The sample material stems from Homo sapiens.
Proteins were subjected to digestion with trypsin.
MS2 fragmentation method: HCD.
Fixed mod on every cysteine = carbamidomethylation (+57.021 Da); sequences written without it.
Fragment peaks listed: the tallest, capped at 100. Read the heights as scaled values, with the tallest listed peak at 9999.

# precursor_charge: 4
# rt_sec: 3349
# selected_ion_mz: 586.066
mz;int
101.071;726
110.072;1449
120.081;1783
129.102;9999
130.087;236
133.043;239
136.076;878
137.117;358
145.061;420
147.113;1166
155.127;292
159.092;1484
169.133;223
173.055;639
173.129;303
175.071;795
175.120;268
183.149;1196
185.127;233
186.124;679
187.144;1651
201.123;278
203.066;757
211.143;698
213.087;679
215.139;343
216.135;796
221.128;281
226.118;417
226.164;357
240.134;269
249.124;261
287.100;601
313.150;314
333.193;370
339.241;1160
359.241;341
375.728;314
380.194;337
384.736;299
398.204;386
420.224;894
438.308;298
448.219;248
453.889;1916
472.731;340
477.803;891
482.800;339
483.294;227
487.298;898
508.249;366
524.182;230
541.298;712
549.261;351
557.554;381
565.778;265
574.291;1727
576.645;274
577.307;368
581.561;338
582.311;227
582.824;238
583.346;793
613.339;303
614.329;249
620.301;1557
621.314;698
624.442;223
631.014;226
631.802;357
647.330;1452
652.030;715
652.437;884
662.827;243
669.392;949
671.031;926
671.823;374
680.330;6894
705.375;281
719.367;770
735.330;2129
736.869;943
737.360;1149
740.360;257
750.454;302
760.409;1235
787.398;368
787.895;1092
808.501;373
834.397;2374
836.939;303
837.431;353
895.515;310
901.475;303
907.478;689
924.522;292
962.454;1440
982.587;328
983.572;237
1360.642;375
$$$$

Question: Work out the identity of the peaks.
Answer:
imm(Q)	101.071
y1-H2O	129.102
y1-NH3	130.087
int DG-CO	145.061
y1	147.113
imm(W)	159.092
int DG	173.055
int VT-CO	173.129
a2	175.071
int PI-CO	183.149
int GK	186.124
int TL-CO	187.144
int VT	201.123
b2	203.066
int PI	211.143
int PD	213.087
int TL	215.139
int SK	216.135
b3-H2O	313.150
y2	333.193
int KPI	339.241
b7-H2O(2+)	375.728
b7(2+)	384.736
int PDGK	398.204
y3	420.224
int PIKV	438.308
y12(3+)	453.889
y8-H2O(2+)	472.731
b9-H2O(2+)	482.800
b5	541.298
y4	549.261
y10-NH3(2+)	565.778
y10(2+)	574.291
precursor-H2O(4+)	581.561
y5	620.301
y11(2+)	631.802
int PIKVTL	652.437
b6	669.392
y18(3+)	671.031
y12-NH3(2+)	671.823
y12(2+)	680.330
y6	735.330
y13(2+)	736.869
b7-H2O	750.454
y14(2+)	787.398
y7	834.397
y15(2+)	836.939
y8	962.454
b9	982.587

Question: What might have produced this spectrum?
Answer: DSKPIKVTLPDGKQVDAESWK
Certainty: near certain, 99%

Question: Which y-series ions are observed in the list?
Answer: y1, y2, y3, y4, y5, y6, y7, y8, y10, y11, y12, y13, y14, y15 and y18.

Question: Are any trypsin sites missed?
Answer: 2, located after K6 and K13.

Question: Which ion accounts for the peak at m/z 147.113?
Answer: The ion y1 accounts for m/z 147.113: the last residue (K), charge 1+.